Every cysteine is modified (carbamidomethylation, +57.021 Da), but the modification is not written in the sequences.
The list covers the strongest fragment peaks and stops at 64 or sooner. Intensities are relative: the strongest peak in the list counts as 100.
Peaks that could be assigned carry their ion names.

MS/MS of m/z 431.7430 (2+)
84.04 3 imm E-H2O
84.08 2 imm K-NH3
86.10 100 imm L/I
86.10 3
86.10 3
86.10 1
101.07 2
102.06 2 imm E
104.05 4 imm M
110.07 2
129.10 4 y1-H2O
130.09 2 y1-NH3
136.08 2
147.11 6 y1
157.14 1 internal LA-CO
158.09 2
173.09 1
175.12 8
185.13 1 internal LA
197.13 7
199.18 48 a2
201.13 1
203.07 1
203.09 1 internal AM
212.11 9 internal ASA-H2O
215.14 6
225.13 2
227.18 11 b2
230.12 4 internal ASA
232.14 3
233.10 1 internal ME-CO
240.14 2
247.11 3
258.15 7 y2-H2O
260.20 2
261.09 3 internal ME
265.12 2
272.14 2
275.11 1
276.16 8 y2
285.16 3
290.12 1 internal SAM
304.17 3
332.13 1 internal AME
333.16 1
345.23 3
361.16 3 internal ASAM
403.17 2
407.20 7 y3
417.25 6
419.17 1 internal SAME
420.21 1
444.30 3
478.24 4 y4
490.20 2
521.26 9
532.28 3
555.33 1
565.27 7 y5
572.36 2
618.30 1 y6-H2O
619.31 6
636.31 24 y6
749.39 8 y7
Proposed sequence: LLASAMEK [99%]
PTMs: none
Formula: C37H67N9O12S
Bond coverage: 7 of 7
Protein match: Heat shock protein 60, mitochondrial (HSP60, P19882)

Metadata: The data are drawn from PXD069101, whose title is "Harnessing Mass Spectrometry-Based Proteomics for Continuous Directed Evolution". The sample analysed here came from Saccharomyces cerevisiae. The sample: method: nano C18 LC, Orbitrap Fusion DDA, label-free. Enzymatic digestion was performed using trypsin. Fragmentation technique: HCD.